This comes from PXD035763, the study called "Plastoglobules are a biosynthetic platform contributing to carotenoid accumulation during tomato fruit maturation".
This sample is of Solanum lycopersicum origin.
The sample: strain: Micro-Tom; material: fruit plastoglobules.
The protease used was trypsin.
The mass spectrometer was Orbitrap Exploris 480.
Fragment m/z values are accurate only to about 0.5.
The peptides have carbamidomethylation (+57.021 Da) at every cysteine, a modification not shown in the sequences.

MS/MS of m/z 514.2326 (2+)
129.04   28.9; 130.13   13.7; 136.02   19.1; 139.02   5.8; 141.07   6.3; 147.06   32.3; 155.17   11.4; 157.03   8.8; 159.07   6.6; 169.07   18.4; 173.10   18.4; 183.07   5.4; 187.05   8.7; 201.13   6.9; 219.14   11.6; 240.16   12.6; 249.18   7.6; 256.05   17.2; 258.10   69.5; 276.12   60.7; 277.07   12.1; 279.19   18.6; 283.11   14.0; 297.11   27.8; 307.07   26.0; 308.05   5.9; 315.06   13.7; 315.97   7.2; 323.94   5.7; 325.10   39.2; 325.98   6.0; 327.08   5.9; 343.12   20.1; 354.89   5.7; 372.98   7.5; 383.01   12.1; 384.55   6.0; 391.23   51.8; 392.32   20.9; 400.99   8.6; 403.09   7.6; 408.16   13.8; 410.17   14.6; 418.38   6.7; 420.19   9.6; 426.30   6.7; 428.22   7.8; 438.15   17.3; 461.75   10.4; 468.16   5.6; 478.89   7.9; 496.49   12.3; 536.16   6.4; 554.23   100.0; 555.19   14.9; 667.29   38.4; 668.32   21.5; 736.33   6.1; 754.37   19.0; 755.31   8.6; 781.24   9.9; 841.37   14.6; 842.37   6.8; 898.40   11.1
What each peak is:
- 554.23: y4
- 258.10: y2-H2O
- 276.12: y2
- 391.23: y3
- 325.10: y5-H2O^2+
- 667.29: y5
- 147.06: y1
- 129.04: y1-H2O
- 668.32: y5 iso1
- 343.12: b4-H2O
- 136.02: imm(Y)
- 754.37: y6
- 169.07: b2-H2O
- 256.05: b3-H2O
- 555.19: y4 iso1
- 841.37: y7
- 898.40: y8
- 187.05: b2
- 755.31: y6 iso1
- 842.37: y7 iso1
- 159.07: a2
- 536.16: y4-H2O
- 736.33: y6-H2O
Peptide: EGSSLYDEK, probability 99%
PTMs: none
Chemical formula: C43H66N10O19
Theoretical neutral mass: 1026.4506 Da
Precursor error: +0.1 ppm
Intensity explained: 58%
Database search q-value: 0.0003
Order taken from the database: none